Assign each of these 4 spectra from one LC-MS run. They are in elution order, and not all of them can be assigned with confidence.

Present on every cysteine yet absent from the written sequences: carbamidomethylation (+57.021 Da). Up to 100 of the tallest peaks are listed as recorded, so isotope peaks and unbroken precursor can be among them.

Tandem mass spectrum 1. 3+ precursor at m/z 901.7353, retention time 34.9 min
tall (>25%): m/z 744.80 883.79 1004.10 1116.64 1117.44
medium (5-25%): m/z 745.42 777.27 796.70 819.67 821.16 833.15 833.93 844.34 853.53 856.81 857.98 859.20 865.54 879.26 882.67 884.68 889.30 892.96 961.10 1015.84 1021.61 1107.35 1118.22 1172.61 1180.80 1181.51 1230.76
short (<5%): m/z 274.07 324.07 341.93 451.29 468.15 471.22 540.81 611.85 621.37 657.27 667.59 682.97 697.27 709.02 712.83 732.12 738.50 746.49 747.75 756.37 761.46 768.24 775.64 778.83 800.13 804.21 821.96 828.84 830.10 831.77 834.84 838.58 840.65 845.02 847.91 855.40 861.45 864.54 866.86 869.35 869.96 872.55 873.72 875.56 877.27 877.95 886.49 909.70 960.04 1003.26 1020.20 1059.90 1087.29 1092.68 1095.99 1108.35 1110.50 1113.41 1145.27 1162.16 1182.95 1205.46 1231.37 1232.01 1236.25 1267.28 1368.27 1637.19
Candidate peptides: {"ELVEPESPTEEQEQGKENESEER via the M+1 peak": "65%", "ELVEPESPTEEQ(+0.98)EQGKENESEER": "10%", "ELVEPESPTEEQEQGKEN(+0.98)ESEER": "10%"}
Ions assigned (first sequence):
mz,ion
471.22,b4
697.27,b6
732.12,y12^2
744.80,y19^3
745.42,y6-H2O
746.49,y6-H2O 13C
821.16,y21^3
833.15,b15-H2O^2
853.53,a8
960.04,y16^2
1107.35,y19-H2O^2
1116.64,y19^2
1180.80,y20^2
1205.46,y10
1230.76,y21^2

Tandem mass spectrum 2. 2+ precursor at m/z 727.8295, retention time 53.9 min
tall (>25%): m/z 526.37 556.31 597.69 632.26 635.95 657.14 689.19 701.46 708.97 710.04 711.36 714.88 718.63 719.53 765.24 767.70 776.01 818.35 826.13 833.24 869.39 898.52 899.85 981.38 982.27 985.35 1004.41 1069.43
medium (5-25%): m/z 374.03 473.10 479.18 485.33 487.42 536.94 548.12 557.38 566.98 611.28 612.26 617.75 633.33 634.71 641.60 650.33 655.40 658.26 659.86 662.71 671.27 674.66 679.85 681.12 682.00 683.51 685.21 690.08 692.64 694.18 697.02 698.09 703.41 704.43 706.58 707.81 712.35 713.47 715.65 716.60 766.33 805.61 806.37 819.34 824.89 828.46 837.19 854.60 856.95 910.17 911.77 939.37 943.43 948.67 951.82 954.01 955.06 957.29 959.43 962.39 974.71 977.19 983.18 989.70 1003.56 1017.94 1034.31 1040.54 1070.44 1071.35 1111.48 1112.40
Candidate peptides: {"DEEVYEPNPFSK via the M+1 peak": "30%"}
Ions assigned:
mz,ion
374.03,b3
473.10,b4
671.27,y6-H2O
689.19,y6
690.08,y6 13C
718.63,precursor-H2O^2
765.24,b6
766.33,b6 13C
818.35,y7
819.34,y7 13C
981.38,y8

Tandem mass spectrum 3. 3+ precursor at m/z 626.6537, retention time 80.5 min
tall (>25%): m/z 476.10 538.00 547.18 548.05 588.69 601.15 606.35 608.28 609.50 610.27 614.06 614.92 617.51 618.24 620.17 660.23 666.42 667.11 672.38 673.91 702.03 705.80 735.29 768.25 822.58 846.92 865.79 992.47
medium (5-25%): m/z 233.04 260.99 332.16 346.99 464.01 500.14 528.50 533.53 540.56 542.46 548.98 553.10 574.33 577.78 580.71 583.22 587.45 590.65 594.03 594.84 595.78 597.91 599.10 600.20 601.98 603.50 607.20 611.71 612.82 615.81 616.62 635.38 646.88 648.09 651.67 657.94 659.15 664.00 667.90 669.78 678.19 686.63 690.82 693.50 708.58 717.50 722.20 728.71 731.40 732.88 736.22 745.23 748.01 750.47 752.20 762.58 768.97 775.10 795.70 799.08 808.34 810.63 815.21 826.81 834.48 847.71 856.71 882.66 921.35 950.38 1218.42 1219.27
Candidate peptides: {"FSPLTANLM(+15.99)NLLAEN(+0.98)GR": "90%"}
Ions assigned:
mz,ion
332.16,b3
346.99,y3
476.10,y4
547.18,y5
548.05,y5 13C
574.33,y10^2
609.50,b11^2
660.23,y6
666.42,b12^2
667.11,y12^2
702.03,b13^2
717.50,y13^2
731.40,b7
822.58,y15^2
865.79,y16^2
1218.42,b11

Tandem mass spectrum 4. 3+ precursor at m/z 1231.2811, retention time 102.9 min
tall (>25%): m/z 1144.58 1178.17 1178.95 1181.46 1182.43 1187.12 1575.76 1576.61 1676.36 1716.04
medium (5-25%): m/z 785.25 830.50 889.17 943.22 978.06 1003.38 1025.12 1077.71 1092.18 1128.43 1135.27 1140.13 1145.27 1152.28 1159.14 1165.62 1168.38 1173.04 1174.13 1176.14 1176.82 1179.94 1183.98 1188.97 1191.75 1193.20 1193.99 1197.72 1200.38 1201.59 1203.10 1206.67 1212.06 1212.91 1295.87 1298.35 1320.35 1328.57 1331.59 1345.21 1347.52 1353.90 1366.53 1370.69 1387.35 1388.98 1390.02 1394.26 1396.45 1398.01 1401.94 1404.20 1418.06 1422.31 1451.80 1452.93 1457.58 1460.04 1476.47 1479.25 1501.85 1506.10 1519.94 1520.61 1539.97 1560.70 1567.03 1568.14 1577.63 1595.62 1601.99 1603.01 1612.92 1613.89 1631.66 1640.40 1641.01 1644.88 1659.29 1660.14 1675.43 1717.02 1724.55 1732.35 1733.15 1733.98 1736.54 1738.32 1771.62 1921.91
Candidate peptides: {"VQLAEPELEQAAHLIQALNNYEDVIHVYDNIE via the M+1 peak": "75%"}
Ions assigned:
mz,ion
978.06,b18^2
1025.12,y17^2
1092.18,b20^2
1144.58,b30^3
1206.67,y20^2
1295.87,b23^2
1328.57,y11-NH3
1345.21,b24^2
1401.94,b25^2
1519.94,b27^2
1575.76,y27^2
1640.40,y28^2
1659.29,b29^2
1716.04,b30^2
1732.35,y30^2
1736.54,y14

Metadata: Proteins were cut into peptides with trypsin. Peptide fragmentation: CID. Low-resolution MS/MS; allow 0.5 m/z on fragment masses.